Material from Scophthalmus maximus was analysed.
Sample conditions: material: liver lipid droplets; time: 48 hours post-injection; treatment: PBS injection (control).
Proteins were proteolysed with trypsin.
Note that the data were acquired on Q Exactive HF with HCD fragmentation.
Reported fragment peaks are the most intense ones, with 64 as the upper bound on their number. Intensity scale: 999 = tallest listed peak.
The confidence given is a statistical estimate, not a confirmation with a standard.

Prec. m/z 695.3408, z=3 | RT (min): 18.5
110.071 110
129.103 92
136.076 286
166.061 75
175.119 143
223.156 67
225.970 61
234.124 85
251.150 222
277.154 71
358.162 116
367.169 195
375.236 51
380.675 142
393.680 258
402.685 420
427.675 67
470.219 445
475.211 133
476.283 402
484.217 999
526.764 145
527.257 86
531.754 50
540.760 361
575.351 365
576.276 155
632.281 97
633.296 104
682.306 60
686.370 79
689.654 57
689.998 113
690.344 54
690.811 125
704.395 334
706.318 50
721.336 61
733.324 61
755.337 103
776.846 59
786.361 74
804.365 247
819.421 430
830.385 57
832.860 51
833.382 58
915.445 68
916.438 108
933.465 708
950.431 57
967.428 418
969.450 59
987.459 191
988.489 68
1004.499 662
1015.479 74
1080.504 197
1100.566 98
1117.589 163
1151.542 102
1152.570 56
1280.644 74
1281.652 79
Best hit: LHEDHTAYLANDEVTTVR
Reliability: 99%
Modifications: none | Elemental formula: C89H138N26O32 | Calculated mass: 2082.9970 Da | Cleavages seen: 13 of 17 | Precursor neutral mass: 2083.001 Da | Order not fixed by the main ion series: L1-H2, E3-H5, T16-V17
Assigned peaks: 484.217 b8++ | 933.465 y8 | 1004.499 y9 | 819.421 y7 | 402.685 b7++ | 967.428 b8 | 476.283 y4 | 575.351 y5 | 540.760 b9++ | 704.395 y6 | 136.076 imm Y | 393.680 b7-H2O++ | 804.365 b7 | 251.150 b2 | 1080.504 b9 | 367.169 b6++ | 1117.589 y10 | 576.276 b10++ | 175.119 y1 | 475.211 b8-H2O++ | 690.811 b12++ | 358.162 b6-H2O++ | 110.071 imm H | 916.438 y8-NH3 | 633.296 b11++ | 755.337 b13++ | 1151.542 b10 | 1100.566 y10-NH3 | 632.281 b5 | 1281.652 y11 iso1 | 1280.644 y11 | 786.361 b7-H2O | 277.154 internal-YL | 915.445 y8-H2O | 223.156 a2 | 733.324 b6 | 682.306 b12-NH3++ | 375.236 y3 | 531.754 b9-H2O++